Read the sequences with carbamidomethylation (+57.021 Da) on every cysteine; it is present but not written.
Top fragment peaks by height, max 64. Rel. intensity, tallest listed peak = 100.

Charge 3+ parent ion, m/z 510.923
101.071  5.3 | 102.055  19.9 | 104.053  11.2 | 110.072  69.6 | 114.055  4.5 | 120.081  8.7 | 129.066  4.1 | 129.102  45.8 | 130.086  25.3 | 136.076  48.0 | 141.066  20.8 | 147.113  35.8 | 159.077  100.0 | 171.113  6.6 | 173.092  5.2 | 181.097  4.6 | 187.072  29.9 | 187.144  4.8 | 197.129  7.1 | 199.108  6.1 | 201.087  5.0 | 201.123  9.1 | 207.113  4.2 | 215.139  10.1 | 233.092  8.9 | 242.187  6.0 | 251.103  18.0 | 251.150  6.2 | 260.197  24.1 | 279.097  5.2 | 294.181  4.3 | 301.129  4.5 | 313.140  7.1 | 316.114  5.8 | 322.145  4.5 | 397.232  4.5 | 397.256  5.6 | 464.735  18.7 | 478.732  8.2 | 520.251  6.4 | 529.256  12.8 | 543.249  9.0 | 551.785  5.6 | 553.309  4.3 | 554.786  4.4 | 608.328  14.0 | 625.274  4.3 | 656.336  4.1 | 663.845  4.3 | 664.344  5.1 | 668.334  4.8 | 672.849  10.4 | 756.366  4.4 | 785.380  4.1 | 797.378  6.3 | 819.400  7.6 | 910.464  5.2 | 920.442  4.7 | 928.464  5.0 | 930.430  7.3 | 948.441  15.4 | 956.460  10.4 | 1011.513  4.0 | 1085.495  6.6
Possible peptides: {"DAELQEREYHLK": "secure, 99%"}
Elemental formula: C66H103N19O23
Intensity explained: 62%
From protein: cGMP-dependent protein kinase 2 (Prkg2, Q61410)
Residues: 41-52
Taxon: Mus musculus
Residues the ladder does not order: D1-A2, Q5-Y9
Interpreted peaks: [(101.07, "imm. Q"), (102.06, "imm. E"), (110.07, "imm. H"), (129.10, "y1-H2O+"), (130.09, "y1-NH3+"), (136.08, "imm. Y"), (147.11, "y1+"), (159.08, "a2+"), (173.09, "int AE-CO"), (187.07, "b2+"), (201.09, "int AE"), (242.19, "y2-H2O+"), (251.15, "int HL"), (260.20, "y2+"), (301.13, "int YH"), (316.11, "b3+"), (397.26, "y3+"), (543.25, "int QERE"), (551.79, "y8++"), (608.33, "y9++"), (663.85, "y10-H2O++"), (664.34, "y10-H2O++ isotope"), (672.85, "y10++")]

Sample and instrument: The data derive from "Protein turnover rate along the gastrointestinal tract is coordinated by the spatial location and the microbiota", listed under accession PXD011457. Species: Mus musculus. Sample conditions: fraction: SAX fraction pH 3. Digestion of the proteins employed trypsin. The method of fragmentation was HCD.